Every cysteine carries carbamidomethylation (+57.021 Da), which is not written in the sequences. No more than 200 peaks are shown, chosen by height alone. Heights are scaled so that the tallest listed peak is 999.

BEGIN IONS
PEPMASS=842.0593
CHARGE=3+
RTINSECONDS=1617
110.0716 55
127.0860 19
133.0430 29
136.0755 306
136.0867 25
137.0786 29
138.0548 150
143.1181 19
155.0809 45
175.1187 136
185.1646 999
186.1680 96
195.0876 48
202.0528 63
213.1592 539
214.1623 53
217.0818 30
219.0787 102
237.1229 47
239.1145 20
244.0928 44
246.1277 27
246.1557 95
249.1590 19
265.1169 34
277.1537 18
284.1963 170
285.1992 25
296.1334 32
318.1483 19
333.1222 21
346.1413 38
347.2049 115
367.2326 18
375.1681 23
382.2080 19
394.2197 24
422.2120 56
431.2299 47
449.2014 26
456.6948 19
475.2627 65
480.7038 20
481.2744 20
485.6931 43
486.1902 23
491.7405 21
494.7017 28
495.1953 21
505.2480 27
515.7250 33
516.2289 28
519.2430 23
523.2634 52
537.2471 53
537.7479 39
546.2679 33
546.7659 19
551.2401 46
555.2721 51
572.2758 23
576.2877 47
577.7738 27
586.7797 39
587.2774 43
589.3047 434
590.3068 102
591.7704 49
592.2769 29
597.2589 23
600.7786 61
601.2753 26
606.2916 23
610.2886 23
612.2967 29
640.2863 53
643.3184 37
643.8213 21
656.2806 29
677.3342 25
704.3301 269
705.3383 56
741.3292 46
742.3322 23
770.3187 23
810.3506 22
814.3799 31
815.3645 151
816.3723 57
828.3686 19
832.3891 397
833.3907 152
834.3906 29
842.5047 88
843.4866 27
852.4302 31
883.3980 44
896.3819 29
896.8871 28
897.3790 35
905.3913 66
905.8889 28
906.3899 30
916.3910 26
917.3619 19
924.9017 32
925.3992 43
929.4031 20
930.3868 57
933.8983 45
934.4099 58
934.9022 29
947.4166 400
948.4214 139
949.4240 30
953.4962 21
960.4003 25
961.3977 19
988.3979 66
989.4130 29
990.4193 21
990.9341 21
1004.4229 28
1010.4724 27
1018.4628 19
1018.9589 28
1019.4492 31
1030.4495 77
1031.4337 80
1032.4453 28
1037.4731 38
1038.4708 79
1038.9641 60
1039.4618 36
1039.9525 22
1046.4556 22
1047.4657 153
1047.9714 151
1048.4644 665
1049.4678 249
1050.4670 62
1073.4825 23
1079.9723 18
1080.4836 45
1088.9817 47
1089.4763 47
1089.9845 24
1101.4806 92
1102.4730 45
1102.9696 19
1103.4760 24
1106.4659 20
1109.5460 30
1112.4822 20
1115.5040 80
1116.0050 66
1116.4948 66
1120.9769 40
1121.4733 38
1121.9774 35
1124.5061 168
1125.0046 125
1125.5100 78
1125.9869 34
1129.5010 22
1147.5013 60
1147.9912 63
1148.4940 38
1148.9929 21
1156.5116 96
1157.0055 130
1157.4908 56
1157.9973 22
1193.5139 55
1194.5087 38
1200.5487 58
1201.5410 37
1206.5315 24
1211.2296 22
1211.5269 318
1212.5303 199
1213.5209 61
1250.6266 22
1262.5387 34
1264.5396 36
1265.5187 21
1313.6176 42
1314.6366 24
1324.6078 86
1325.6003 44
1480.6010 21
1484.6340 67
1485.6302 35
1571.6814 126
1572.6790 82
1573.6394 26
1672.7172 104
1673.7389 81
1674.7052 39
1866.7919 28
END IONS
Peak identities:
mz,ion
175.1187,y(1)
246.1557,y(2)
347.2049,y(3)
475.2627,y(4)
589.3047,y(5)
704.3301,y(6)
832.3891,y(7)
947.4166,y(8)
1048.4644,y(9)
1211.5269,y(10)
1324.6078,y(11)
1484.6340,y(12)
1571.6814,y(13)
1672.7172,y(14)
905.3913,y(15)(2+)
1866.7919,y(16)
933.8983,y(16)(2+)
1018.9589,y(18)(2+)
1047.4657,y(19)(2+)
1120.9769,y(20)(2+)
1156.5116,y(21)(2+)
213.1592,b(2)
284.1963,b(3)
431.2299,b(4)
852.4302,b(9)
953.4962,b(10)
1200.5487,b(12)
600.7786,b(12)(2+)
1313.6176,b(13)
572.2758,y(5)-NH3
814.3799,y(7)-H2O
815.3645,y(7)-NH3
929.4031,y(8)-H2O
930.3868,y(8)-NH3
1030.4495,y(9)-H2O
1031.4337,y(9)-NH3
515.7250,y(9)-H2O(2+)
1193.5139,y(10)-H2O
597.2589,y(10)-H2O(2+)
896.3819,y(15)-H2O(2+)
924.9017,y(16)-H2O(2+)
925.3992,y(16)-NH3(2+)
1038.4708,y(19)-H2O(2+)
1088.9817,y(20)-CH4SO(2+)
1112.4822,y(20)-NH3(2+)
1124.5061,y(21)-CH4SO(2+)
1147.5013,y(21)-H2O(2+)
367.2326,b(4)-CH4SO
481.2744,b(6)-CH4SO
591.7704,b(12)-H2O(2+)
1080.4836,b(20)-H2O(2+)
185.1646,a(2)
195.0876,int(GH)
217.0818,int(TD)
219.0787,int(AM[Oxidation])
237.1229,int(YT-CO)
239.1145,int(HT)
244.0928,int(DQ)
249.1590,int(LY-CO)
265.1169,int(YT)
277.1537,int(LY)
296.1334,int(GHT)
318.1483,int(VAM[Oxidation])
333.1222,int(AM[Oxidation]GG)
375.1681,int(VAM[Oxidation]G)
486.1902,int(QDNQ)
110.0716,H immonium
133.0430,C(cam) immonium
136.0755,Y immonium
137.0786,Y immonium iso1
186.1680,a(2) iso1
214.1623,b(2) iso1
285.1992,b(3) iso1
516.2289,y(9)-H2O(2+) iso1
590.3068,y(5) iso1
592.2769,b(12)-H2O(2+) iso1
601.2753,b(12)(2+) iso1
705.3383,y(6) iso1
816.3723,y(7)-NH3 iso1
833.3907,y(7) iso1
834.3906,y(7) iso2
896.8871,y(15)-H2O(2+) iso1
905.8889,y(15)(2+) iso1
906.3899,y(15)(2+) iso2
948.4214,y(8) iso1
949.4240,y(8) iso2
1032.4453,y(9)-NH3 iso1
1038.9641,y(19)-H2O(2+) iso1
1039.4618,y(19)-H2O(2+) iso2
1047.9714,y(19)(2+) iso1
1049.4678,y(9) iso1
1050.4670,y(9) iso2
1089.4763,y(20)-CH4SO(2+) iso1
1089.9845,y(20)-CH4SO(2+) iso2
1121.4733,y(20)(2+) iso1
1121.9774,y(20)(2+) iso2
1125.0046,y(21)-CH4SO(2+) iso1
1125.5100,y(21)-CH4SO(2+) iso2
1157.0055,y(21)(2+) iso1
1194.5087,y(10)-H2O iso1
1212.5303,y(10) iso1
1325.6003,y(11) iso1
1485.6302,y(12) iso1
1572.6790,y(13) iso1
Proposed sequence: LVAM[Oxidation]GGIGHTSCLYTDQDNQTAR, probability 99%
Modifications: oxidation on M4; Calculated mass: 2523.1482 Da; Observed mass: 2523.156 Da; Residues the ladder does not order: L1-V2, G6-I7

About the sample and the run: Proteolytic enzyme: trypsin. The instrument was Q Exactive, and the fragmentation method was HCD.